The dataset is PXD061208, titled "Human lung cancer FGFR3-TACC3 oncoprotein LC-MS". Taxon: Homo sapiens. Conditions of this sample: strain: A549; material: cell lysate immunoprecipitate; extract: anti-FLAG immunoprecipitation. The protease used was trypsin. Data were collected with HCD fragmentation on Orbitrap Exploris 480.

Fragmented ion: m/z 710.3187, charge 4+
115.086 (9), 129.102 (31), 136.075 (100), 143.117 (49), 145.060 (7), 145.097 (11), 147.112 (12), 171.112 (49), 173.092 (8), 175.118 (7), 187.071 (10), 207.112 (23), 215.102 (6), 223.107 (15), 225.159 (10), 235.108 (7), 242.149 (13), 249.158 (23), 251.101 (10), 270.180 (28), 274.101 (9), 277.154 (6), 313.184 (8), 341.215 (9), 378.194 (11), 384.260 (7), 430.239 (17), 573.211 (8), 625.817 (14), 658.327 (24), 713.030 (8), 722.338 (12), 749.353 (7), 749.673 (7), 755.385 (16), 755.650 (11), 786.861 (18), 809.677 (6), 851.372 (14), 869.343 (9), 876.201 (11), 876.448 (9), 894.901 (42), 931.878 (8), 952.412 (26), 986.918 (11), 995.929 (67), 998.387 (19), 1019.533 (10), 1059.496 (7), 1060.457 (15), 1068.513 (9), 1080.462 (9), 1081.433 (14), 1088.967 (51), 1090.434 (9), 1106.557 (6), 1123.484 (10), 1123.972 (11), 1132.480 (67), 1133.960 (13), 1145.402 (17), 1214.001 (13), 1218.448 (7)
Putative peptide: GLVAAYSGESDSEEEQERGGPEREEK
Confidence in the match: secure, 99%
Mods: none | Formula: C115H180N34O50 | Calculated monoisotopic mass: 2837.2588 Da | Error: -4.6 ppm | From protein: RNA-binding protein 10 (RBM10, P98175) | Organism: Homo sapiens
Marked peaks: 129.102 [y1-H2O]; 136.075 [imm Y]; 143.117 [a2]; 145.060 [SG internal]; 147.112 [y1]; 171.112 [b2]; 187.071 [GE internal]; 207.112 [AY-CO internal]; 223.107 [YS-CO internal]; 235.108 [AY internal]; 242.149 [VAA internal]; 251.101 [YS internal]; 270.180 [b3]; 274.101 [SGE internal]; 341.215 [b4]; 722.338 [y12(2+)]; 786.861 [y13(2+)]; 809.677 [y21(3+)]; 851.372 [y14(2+)]; 894.901 [y15(2+)]; 952.412 [y16(2+)]; 986.918 [y17-H2O(2+)]; 995.929 [y17(2+)]; 1060.457 [y18(2+)]; 1080.462 [y19-NH3(2+)]; 1088.967 [y19(2+)]; 1123.484 [y20-H2O(2+)]; 1123.972 [y20-NH3(2+)]; 1132.480 [y20(2+)]; 1214.001 [y21(2+)]